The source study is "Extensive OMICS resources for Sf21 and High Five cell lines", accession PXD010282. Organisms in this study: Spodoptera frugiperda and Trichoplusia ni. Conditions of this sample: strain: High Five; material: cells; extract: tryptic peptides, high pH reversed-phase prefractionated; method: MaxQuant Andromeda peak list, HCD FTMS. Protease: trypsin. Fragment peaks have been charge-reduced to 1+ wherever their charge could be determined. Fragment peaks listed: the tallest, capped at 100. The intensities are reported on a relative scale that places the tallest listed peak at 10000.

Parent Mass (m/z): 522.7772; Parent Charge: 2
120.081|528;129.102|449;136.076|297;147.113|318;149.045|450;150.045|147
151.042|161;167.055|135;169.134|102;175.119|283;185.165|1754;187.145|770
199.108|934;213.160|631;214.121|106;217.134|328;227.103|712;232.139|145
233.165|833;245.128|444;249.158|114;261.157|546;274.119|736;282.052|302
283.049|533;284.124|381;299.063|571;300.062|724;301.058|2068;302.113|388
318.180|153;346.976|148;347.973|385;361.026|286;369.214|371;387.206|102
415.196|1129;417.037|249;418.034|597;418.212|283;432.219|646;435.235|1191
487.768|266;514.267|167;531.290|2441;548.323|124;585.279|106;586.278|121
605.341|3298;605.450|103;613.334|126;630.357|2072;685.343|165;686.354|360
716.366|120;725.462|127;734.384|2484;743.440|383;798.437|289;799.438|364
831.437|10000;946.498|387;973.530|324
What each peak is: {"147.113": "y1 +K", "261.157": "y2 +N", "318.180": "y3 +G", "432.219": "y4 +N", "531.290": "y5 +V", "630.357": "y6 +V", "743.440": "y7 +L", "302.113": "b3 +D(-h2o)GF", "415.196": "b4 +L", "514.267": "b5 +V", "613.334": "b6 +V", "129.102": "y1-H2O", "274.119": "a3", "120.081": "imm. F"}
Proposed peptide: D(-h2o)GFLVVNGNK, probability 85%
Chemical formula: C47H73N13O14
Calculated mass: 1043.5400 Da
Share of listed intensity explained: 22%
Bonds covered: 7 of 9
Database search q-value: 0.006
Protein: Glyceraldehyde-3-phosphate dehydrogenase (LOC113509001, A0A2H4WW83)
Protein positions: 61-70
Organism: Trichoplusia ni
Neutral mass: 1043.540 Da